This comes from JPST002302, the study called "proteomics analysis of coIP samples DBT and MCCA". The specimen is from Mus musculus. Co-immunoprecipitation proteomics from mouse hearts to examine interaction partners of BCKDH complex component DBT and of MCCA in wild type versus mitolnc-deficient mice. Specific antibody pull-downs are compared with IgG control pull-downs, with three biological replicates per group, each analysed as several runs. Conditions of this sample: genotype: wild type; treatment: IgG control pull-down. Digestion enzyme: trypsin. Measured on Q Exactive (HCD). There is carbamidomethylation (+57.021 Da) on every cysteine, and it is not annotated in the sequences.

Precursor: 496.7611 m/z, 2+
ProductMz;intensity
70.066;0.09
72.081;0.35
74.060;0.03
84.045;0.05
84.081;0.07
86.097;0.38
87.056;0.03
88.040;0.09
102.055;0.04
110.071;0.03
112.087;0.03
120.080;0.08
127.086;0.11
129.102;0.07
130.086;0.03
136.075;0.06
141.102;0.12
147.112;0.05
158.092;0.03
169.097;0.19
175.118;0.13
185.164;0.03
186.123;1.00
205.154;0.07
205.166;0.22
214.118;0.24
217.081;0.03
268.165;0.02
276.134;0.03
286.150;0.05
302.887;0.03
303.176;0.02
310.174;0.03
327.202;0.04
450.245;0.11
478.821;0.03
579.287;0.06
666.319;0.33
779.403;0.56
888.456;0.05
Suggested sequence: NVLSEFQR
Confidence: confident
Mods: none
Formula: C43H69N13O14
Calculated monoisotopic mass: 991.5087 Da
Precursor mass error: -1.1 ppm
Backbone bonds with an ion: 6 of 7
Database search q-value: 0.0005
Taxon: Mus musculus
Neutral mass: 991.508 Da
Residues the ladder does not order: N1-V2
Matched peaks: y1 = 175.118 | y2 = 303.176 | y3 = 450.245 | y4 = 579.287 | y5 = 666.319 | y6 = 779.403 | b2 = 214.118 | b3 = 327.202 | y1-NH3 = 158.092 | y2-NH3 = 286.150 | b3-NH3 = 310.174 | a1 = 87.056 | a2 = 186.123 | internal-SE = 217.081 | internal-FQ = 276.134 | V immonium = 72.081 | E-H2O immonium = 84.045 | L/I immonium = 86.097 | E immonium = 102.055 | R-NH3 immonium = 112.087 | F immonium = 120.080